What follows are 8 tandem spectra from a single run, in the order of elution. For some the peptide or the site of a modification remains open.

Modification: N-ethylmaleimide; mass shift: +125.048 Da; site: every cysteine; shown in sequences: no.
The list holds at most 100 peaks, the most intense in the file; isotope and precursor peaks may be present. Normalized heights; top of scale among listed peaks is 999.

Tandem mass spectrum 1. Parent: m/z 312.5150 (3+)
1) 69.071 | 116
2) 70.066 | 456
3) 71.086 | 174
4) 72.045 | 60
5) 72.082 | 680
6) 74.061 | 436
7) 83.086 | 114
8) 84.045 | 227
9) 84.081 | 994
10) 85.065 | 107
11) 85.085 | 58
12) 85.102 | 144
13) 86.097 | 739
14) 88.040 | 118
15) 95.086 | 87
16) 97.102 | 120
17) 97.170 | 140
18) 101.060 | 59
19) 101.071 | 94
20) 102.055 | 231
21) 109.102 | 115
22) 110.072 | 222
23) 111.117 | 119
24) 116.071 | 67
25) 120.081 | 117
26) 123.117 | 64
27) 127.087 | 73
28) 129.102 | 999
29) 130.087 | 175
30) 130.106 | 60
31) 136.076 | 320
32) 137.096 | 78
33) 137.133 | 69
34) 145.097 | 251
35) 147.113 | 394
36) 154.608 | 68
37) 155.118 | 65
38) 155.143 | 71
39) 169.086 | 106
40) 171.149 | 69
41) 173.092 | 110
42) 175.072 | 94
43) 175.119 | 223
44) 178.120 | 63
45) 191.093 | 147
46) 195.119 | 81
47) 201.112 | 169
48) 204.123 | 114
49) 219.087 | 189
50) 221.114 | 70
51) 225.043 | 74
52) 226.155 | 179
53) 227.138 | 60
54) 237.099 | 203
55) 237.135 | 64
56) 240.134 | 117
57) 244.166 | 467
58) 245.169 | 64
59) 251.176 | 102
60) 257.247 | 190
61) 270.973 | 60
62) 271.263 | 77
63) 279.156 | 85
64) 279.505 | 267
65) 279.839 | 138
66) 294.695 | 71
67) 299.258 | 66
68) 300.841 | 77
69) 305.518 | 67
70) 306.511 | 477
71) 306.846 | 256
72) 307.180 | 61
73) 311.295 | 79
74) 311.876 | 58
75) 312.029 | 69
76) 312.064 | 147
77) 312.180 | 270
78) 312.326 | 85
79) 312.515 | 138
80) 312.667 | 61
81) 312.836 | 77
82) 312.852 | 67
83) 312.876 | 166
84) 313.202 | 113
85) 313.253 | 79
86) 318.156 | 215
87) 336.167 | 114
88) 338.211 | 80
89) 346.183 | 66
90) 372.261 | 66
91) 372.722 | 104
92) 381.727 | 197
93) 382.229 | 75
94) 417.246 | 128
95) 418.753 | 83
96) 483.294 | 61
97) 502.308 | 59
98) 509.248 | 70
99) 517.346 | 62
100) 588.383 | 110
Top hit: TASSATLKR picked at isotope +1 (70%)
Interpreted peaks: a1 74.061, imm K-NH3 84.081, imm K-NH3 13C 85.085, imm L/I 86.097, a2 145.097, b2 173.092, y1 175.119, y5²⁺ 294.695, parent³⁺ 312.180, parent³⁺ 13C 312.515, parent³⁺ 13C2 312.852, y6²⁺ 338.211, y7-H2O²⁺ 372.722, y7²⁺ 381.727, y7²⁺ 13C 382.229, y8²⁺ 417.246, y4 517.346, y5 588.383

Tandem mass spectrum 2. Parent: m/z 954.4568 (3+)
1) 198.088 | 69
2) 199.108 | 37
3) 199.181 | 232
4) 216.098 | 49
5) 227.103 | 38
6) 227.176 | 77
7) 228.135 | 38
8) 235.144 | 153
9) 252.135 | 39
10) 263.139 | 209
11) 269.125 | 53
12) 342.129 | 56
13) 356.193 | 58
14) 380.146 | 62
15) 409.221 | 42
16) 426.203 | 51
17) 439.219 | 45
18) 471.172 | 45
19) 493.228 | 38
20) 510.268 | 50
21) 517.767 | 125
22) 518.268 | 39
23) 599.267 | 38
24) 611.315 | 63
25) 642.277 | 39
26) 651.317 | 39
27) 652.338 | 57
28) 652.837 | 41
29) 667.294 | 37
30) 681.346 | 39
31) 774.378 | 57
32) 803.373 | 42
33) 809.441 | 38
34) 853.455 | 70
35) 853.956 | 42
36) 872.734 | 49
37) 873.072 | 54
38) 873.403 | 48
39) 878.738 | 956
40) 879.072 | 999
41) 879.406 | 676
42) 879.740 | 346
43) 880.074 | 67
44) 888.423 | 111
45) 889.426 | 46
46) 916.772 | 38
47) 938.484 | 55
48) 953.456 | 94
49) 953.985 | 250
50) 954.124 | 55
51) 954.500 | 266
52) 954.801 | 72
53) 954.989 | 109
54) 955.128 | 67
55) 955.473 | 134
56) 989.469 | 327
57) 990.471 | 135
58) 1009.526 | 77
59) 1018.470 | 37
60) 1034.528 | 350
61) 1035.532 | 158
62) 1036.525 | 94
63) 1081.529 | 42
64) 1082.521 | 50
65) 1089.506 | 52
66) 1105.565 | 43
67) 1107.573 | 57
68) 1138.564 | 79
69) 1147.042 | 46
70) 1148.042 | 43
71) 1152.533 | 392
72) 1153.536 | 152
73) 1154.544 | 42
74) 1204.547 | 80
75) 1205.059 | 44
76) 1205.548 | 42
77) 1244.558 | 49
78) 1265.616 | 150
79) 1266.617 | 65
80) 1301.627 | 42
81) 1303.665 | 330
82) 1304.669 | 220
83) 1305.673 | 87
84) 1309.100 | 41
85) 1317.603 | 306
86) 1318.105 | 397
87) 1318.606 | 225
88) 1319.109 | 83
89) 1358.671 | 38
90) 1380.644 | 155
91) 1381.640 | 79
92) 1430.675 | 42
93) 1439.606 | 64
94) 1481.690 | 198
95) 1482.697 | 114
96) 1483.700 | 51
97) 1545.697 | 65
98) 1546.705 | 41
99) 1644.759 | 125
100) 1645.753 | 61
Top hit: LLPEDEKTEFIDEYEAEKLEYEK picked at isotope +1 (99%)
PTMs: none
Protein match: Brahma-associated protein 111kD (Bap111, Q9BIW6)
Protein positions: 129-151
Interpreted peaks: a2 199.181, b2 227.176, y3 439.219, y10²⁺ 651.317, y5 681.346, y6 809.441, y21³⁺ 878.738, y21³⁺ 13C 879.072, y21³⁺ 13C2 879.406, y21³⁺ 13C3 879.740, y7 938.484, parent³⁺ 954.124, y8 1009.526, y16²⁺ 1018.470, y17²⁺ 1082.521, y9 1138.564, y19²⁺ 1204.547, y19²⁺ 13C 1205.059, y10 1301.627, y21²⁺ 1317.603, y21²⁺ 13C 1318.105, y21²⁺ 13C2 1318.606, y21²⁺ 13C3 1319.109, y11 1430.675, y12 1545.697, y12 13C 1546.705

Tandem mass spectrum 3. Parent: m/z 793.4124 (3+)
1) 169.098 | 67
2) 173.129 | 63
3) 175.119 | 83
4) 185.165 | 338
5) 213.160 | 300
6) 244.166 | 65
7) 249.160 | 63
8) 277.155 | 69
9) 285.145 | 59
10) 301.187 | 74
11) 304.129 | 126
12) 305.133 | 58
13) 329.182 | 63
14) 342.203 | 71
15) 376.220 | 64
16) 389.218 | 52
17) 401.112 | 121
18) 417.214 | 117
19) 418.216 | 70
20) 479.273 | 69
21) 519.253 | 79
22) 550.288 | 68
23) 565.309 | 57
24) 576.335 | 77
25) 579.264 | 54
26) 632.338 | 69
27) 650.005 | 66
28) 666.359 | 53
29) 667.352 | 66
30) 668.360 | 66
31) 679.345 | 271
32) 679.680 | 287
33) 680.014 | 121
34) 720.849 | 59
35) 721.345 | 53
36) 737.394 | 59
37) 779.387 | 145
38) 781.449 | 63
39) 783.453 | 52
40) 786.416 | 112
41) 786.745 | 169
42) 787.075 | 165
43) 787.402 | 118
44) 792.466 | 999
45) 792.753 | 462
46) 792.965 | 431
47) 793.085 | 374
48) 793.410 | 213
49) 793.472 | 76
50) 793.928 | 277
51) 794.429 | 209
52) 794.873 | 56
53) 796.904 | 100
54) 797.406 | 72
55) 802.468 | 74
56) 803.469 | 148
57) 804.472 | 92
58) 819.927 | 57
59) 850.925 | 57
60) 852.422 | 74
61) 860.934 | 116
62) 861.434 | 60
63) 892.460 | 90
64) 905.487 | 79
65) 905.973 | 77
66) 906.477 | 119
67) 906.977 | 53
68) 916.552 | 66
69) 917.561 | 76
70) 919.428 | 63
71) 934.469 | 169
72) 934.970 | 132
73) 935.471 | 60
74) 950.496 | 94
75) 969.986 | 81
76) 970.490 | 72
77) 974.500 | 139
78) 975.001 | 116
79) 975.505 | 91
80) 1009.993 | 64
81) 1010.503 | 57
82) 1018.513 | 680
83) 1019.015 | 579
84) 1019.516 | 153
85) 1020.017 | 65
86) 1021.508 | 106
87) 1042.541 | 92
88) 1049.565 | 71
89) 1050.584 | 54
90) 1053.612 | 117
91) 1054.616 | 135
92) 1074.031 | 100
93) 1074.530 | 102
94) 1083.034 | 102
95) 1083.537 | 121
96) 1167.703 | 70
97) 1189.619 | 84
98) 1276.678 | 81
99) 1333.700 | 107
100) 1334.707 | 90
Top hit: GTGLVHTAPAHGPEDFLVSLTQK picked at isotope +3 (90%)
PTMs: none
Interpreted peaks: a4 301.187, b4 329.182, y3 376.220, b12²⁺ 550.288, b6 565.309, y5 576.335, b7 666.359, y12²⁺ 667.352, b15²⁺ 720.849, b15²⁺ 13C 721.345, b8 737.394, parent-H2O³⁺ 786.416, parent-H2O³⁺ 13C 786.745, parent-H2O³⁺ 13C2 787.075, y15²⁺ 819.927, b17²⁺ 850.925, b10 905.487, y17²⁺ 905.973, y17²⁺ 13C 906.477, y17²⁺ 13C2 906.977, y18²⁺ 974.500, y18²⁺ 13C 975.001, y18²⁺ 13C2 975.505, b11 1042.541, y9 1050.584, y11 1276.678, y12 1333.700, y12 13C 1334.707

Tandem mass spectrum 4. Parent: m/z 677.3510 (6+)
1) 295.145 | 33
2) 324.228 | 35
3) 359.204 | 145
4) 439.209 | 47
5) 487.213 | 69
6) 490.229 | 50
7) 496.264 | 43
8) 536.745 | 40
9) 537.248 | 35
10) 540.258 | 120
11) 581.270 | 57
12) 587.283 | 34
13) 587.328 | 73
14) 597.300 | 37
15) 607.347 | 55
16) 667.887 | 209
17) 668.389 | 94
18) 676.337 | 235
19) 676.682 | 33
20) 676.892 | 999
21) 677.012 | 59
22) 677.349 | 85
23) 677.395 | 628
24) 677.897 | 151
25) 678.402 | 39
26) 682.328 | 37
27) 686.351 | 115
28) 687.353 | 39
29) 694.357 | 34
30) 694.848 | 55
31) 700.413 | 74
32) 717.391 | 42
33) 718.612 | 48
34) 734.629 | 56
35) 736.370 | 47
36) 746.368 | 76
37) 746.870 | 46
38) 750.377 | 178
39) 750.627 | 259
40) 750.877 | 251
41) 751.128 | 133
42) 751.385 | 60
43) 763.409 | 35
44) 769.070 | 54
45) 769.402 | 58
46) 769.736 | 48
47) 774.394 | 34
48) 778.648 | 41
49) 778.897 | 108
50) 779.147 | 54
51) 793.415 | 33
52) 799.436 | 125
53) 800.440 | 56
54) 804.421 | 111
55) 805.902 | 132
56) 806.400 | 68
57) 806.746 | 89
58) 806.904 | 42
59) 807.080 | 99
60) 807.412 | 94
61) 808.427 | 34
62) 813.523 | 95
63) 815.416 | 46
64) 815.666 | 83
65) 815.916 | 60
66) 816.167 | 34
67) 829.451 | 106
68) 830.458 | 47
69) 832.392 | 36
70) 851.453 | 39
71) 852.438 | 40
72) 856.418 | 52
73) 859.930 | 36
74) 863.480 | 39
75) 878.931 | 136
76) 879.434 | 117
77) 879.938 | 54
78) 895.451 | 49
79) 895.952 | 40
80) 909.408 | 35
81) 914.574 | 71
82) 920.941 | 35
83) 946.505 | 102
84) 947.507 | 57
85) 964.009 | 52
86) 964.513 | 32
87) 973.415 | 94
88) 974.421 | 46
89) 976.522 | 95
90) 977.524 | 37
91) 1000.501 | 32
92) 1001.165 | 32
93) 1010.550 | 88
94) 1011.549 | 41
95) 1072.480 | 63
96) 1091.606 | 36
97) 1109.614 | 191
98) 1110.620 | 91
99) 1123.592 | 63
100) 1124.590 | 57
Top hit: VFNEPVIFLGADVTHPPAGDNKKPSIAAVVGSM(ox)DAHPSR picked at isotope +2 (95%)
PTMs: oxidation on M33
Protein match: Protein argonaute-1 (AGO1, Q32KD4)
Protein positions: 710-748
Interpreted peaks: y3 359.204, y9²⁺ 487.213, b4 490.229, y4 496.264, y10²⁺ 536.745, y10²⁺ 13C 537.248, b5 587.283, parent⁶⁺ 677.012, y6 682.328, b6 686.351, b6 13C 687.353, y23³⁺ 774.394, b7 799.436, b7 13C 800.440, y16²⁺ 805.902, y16²⁺ 13C 806.400, y24³⁺ 806.746, y16²⁺ 13C2 806.904, y24³⁺ 13C 807.080, y24³⁺ 13C2 807.412, y25³⁺ 852.438, b8 946.505, b8 13C 947.507, y9 973.415, y9 13C 974.421, y10 1072.480

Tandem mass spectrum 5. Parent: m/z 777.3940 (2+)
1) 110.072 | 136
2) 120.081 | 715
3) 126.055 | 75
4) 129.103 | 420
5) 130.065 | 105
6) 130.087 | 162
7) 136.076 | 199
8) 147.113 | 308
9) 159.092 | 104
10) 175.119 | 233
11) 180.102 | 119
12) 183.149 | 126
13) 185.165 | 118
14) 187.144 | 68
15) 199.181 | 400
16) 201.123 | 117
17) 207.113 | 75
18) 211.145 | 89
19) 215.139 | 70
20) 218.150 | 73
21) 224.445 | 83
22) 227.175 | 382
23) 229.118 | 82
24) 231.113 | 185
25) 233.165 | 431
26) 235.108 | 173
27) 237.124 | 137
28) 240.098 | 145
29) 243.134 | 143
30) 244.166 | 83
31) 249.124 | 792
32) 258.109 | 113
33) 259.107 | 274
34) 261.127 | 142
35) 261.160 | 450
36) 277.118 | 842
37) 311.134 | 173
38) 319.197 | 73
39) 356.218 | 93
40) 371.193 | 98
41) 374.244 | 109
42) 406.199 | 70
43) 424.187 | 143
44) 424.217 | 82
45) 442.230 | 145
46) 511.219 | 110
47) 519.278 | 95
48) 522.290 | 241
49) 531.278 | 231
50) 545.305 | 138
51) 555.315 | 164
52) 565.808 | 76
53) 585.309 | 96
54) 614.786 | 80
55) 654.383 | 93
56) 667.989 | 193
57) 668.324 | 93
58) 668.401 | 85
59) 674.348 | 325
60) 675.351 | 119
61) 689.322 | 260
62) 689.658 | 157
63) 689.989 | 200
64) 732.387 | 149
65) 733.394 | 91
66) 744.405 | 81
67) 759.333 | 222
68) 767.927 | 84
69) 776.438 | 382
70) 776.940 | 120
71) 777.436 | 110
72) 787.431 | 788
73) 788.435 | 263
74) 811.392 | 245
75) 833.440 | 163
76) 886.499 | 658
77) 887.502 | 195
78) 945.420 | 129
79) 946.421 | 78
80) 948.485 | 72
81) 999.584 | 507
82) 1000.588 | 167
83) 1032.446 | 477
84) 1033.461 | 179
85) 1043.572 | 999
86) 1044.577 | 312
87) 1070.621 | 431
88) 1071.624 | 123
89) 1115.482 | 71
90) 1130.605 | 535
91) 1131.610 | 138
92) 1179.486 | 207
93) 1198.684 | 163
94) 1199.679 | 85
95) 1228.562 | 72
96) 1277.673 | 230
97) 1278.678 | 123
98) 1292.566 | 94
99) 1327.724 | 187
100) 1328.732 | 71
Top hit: (ac)-SFFSPLTNVSEGVK (80%)
Interpreted peaks: imm F 120.081, y1-H2O 129.103, y1-NH3 130.087, y1 147.113, a2 249.124, b2-H2O 259.107, b2 277.118, b3 424.187, b4 511.219, y5 519.278, y10²⁺ 522.290, y11²⁺ 565.808, y7 732.387, y7 13C 733.394, y8 833.440, y10 1043.572, y10 13C 1044.577, y11 1130.605, y11 13C 1131.610, y12 1277.673, y12 13C 1278.678

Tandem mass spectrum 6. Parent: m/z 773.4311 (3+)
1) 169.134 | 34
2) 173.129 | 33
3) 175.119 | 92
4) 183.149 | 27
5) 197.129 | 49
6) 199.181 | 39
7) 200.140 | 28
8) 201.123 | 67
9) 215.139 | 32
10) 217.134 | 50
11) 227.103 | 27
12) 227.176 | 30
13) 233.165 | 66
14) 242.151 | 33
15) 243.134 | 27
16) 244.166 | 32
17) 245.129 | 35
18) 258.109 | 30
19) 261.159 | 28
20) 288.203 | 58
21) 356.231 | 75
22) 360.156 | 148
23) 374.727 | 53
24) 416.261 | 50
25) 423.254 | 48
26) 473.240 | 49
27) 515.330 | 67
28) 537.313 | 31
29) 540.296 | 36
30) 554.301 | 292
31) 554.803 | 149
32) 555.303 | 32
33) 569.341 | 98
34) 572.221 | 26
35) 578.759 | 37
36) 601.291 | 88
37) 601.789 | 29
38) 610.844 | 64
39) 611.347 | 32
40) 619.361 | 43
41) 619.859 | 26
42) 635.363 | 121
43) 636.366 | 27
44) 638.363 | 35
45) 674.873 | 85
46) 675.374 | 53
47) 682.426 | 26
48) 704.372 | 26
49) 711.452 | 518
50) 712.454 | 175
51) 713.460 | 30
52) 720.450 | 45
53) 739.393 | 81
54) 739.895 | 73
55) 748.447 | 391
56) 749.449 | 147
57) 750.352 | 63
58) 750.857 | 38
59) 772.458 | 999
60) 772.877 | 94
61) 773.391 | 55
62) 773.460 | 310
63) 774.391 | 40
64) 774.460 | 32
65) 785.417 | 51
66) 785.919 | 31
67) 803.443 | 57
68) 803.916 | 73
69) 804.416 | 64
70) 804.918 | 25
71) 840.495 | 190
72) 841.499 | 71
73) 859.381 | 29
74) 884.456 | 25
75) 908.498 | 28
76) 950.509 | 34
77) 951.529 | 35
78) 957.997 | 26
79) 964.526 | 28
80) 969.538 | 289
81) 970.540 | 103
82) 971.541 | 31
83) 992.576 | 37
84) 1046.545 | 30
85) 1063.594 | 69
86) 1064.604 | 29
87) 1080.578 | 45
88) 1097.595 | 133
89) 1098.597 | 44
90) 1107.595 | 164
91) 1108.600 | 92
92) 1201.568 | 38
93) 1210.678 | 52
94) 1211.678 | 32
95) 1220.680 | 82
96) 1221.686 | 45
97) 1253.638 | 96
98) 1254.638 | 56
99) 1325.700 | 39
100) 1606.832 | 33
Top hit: HRELVLPFDLQEEPVVQLR picked at isotope +1 (99%)
PTMs: none
Interpreted peaks: int. PV-CO 169.134, y1 175.119, int. PV 197.129, int. EL-CO 215.139, int. PF-CO 217.134, int. EP 227.103, int. LQ 242.151, int. EL 243.134, int. PF 245.129, int. QE 258.109, y2 288.203, y6²⁺ 356.231, int. PFD 360.156, b6²⁺ 374.727, y3 416.261, b7²⁺ 423.254, int. LPFD 473.240, y4 515.330, y9-H2O²⁺ 540.296, b9²⁺ 554.301, b9²⁺ 13C 554.803, b9²⁺ 13C2 555.303, b10²⁺ 610.844, b10²⁺ 13C 611.347, b5 635.363, b5 13C 636.366, b11²⁺ 674.873, y17³⁺ 675.374, y6 711.452, y6 13C 712.454, y6 13C2 713.460, a6 720.450, b12²⁺ 739.393, b12²⁺ 13C 739.895, b6 748.447, b6 13C 749.449, y13²⁺ 785.417, y13²⁺ 13C 785.919, b13²⁺ 803.916, b13²⁺ 13C 804.416, b13²⁺ 13C2 804.918, y7 840.495, y7 13C 841.499, y8-H2O 951.529, y8 969.538, y8 13C 970.540, y8 13C2 971.541, b8 992.576, y9-NH3 1080.578, y9 1097.595, y9 13C 1098.597, b9 1107.595, b9 13C 1108.600, y10 1210.678, y10 13C 1211.678, b10 1220.680, b10 13C 1221.686, y11 1325.700, b13 1606.832

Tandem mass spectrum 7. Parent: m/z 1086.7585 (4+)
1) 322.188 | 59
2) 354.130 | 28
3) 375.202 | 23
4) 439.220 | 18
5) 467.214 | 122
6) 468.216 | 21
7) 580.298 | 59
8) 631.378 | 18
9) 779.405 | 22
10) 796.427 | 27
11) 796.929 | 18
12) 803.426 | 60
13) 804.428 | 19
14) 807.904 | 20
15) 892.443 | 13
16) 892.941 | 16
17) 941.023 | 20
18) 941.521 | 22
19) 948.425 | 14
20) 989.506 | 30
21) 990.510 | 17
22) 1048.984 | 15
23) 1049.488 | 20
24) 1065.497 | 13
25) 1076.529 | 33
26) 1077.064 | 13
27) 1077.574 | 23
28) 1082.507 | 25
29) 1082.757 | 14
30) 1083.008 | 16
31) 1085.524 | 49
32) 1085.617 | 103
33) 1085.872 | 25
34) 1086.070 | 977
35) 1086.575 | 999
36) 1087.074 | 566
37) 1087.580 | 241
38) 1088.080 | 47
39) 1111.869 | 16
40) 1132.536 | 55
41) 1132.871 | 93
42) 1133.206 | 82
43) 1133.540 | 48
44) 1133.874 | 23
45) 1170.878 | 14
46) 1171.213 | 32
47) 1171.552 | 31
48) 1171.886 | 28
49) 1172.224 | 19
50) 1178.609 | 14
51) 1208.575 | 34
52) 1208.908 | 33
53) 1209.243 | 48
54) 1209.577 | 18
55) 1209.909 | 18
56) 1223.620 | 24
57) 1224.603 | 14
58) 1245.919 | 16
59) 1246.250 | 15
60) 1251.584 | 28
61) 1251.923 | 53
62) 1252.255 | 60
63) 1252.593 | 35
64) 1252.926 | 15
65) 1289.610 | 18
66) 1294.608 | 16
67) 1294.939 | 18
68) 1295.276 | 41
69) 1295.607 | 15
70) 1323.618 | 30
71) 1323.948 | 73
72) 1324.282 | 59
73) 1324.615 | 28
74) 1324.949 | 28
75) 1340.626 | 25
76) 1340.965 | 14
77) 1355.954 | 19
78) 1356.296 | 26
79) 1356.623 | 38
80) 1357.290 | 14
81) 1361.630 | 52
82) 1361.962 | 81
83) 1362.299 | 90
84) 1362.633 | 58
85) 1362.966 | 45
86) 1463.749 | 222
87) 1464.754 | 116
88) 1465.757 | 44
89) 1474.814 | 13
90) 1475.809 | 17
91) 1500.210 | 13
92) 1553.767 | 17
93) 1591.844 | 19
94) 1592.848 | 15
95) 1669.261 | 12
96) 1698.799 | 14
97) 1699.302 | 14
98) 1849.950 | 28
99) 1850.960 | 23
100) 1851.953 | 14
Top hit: FLNSEELDPNSVLHDSSKPHPM(ox)SIENGEFSWGDEITLR picked at isotope +1 (95%)
PTMs: oxidation on M22
Protein match: ABC-type glutathione-S-conjugate transporter (MRP, Q7KTC0)
Protein positions: 628-665
Interpreted peaks: b3 375.202, y5 631.378, y7 803.426, y7 13C 804.428, b8 948.425, y8 989.506, y8 13C 990.510, y18²⁺ 1048.984, y18²⁺ 13C 1049.488, y9 1076.529, y30³⁺ 1132.536, y30³⁺ 13C 1132.871, y30³⁺ 13C2 1133.206, y30³⁺ 13C3 1133.540, y31³⁺ 1170.878, y31³⁺ 13C 1171.213, y31³⁺ 13C2 1171.552, y31³⁺ 13C3 1171.886, y32³⁺ 1208.575, y32³⁺ 13C 1208.908, y32³⁺ 13C2 1209.243, y32³⁺ 13C3 1209.577, y10 1223.620, y33³⁺ 1251.584, y33³⁺ 13C 1251.923, y33³⁺ 13C2 1252.255, y33³⁺ 13C3 1252.593, b23²⁺ 1289.610, y34³⁺ 1294.608, y34³⁺ 13C 1294.939, y34³⁺ 13C2 1295.276, y34³⁺ 13C3 1295.607, y35³⁺ 1323.618, y35³⁺ 13C 1323.948, y35³⁺ 13C2 1324.282, y35³⁺ 13C3 1324.615, y36³⁺ 1361.630, y36³⁺ 13C 1361.962, y36³⁺ 13C2 1362.299, y36³⁺ 13C3 1362.633

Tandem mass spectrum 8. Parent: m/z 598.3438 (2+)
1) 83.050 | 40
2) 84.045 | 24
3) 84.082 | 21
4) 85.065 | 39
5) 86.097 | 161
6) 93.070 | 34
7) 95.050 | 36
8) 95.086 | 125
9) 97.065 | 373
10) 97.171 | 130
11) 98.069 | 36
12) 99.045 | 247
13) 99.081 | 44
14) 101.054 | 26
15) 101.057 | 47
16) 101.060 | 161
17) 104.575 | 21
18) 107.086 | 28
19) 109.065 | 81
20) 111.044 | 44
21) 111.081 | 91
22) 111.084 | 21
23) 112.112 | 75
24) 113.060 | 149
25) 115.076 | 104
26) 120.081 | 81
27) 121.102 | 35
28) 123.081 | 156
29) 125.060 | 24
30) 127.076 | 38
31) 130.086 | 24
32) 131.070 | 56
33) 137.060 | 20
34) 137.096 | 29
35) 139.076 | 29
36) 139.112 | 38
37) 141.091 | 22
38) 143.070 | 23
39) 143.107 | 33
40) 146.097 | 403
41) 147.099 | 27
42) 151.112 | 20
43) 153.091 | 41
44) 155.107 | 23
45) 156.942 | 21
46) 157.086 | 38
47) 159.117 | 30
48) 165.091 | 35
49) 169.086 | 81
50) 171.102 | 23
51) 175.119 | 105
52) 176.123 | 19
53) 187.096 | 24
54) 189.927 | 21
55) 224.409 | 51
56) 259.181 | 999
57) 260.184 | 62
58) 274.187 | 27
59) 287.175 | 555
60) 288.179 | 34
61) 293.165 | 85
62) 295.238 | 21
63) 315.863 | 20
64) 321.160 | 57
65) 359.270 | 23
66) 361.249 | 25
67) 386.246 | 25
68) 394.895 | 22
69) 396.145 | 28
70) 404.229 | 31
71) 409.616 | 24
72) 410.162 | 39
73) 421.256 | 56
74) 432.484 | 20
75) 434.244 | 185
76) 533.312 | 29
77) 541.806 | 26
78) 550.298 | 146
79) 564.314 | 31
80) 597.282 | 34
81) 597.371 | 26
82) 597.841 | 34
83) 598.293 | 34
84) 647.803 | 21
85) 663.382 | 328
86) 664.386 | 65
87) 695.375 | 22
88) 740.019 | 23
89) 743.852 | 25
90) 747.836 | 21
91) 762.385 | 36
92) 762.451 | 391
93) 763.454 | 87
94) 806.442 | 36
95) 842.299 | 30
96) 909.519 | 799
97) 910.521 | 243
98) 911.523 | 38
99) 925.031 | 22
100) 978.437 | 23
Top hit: (+26)-LFFVIEFVR (70%)
Interpreted peaks: imm E-H2O 84.045, imm L/I 86.097, a1 112.112, imm F 120.081, y1 175.119, y1 13C 176.123, a2 259.181, a2 13C 260.184, y2 274.187, b2 287.175, b2 13C 288.179, y3-NH3 404.229, y3 421.256, b3 434.244, b4 533.312, y4 550.298, y5 663.382, y5 13C 664.386, y6 762.451, y6 13C 763.454, y7 909.519, y7 13C 910.521, y7 13C2 911.523

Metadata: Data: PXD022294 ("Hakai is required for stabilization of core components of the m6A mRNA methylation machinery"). The biological material was derived from Drosophila melanogaster. Sample details: strain: S2R+; material: cells; genotype: control knockdown (lacZ dsRNA). Digestion was done with trypsin. Spectra were acquired by HCD fragmentation; the instrument was Q Exactive Plus.